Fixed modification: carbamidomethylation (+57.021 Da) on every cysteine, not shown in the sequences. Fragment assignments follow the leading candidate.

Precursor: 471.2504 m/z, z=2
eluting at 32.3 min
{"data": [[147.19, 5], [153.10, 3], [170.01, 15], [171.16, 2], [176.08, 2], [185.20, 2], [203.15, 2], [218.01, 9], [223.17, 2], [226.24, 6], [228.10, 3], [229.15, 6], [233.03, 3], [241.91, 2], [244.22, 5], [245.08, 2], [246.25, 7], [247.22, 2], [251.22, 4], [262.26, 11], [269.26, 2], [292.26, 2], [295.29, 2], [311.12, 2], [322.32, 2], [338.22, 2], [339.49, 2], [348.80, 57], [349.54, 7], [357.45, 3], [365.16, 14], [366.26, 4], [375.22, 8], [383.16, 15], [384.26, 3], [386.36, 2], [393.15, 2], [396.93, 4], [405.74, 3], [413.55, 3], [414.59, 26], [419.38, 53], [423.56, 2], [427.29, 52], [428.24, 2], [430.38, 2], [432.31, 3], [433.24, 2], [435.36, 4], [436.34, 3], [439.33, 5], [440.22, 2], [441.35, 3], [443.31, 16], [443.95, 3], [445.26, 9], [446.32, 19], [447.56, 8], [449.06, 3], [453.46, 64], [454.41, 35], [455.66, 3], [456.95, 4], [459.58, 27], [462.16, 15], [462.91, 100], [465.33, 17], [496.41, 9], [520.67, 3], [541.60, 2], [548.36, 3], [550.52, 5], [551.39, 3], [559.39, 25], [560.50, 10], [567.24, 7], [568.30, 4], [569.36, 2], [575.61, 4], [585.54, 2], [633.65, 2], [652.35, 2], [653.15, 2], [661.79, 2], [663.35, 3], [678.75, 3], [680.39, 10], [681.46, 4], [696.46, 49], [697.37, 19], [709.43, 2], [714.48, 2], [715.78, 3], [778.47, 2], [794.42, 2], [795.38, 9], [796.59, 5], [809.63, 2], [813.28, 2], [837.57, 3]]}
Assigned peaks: 147.19 (y1), 262.26 (y2), 375.22 (y3), 446.32 (y4), 559.39 (y5), 696.46 (y6), 348.80 (y6²⁺), 414.59 (y7²⁺), 246.25 (b2), 383.16 (b3), 496.41 (b4), 567.24 (b5), 680.39 (b6), 795.38 (b7), 244.22 (y2-H2O), 228.10 (b2-H2O), 229.15 (b2-NH3), 365.16 (b3-H2O), 663.35 (b6-NH3), 218.01 (a2), 462.16 (parent-H2O²⁺), 384.26 (b3 isotope), 560.50 (y5 isotope), 681.46 (b6 isotope), 697.37 (y6 isotope)
Potential peptides: {"NMHLAIDK": "very strong"}
Chemical formula: C40H68N12O12S
Calculated mass: 940.4800 Da
Explained intensity: 38%
Protein match: Fibroblast growth factor 22 (GIV78, Q5GAD8)
Protein positions: 121-128
Precursor neutral mass: 940.486 Da
Peptide ends: one end was not made by the enzyme

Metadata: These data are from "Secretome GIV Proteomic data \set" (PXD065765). Material from Grouper iridovirus was analysed. Three biological replicates of infected-cell supernatant were analysed; no uninfected control runs are included. The peptides result from digestion with trypsin. Mass spectrometer: LTQ Orbitrap Velos. Fragmentation method: CID. Fragment masses are of low resolution, good to about 0.5 m/z.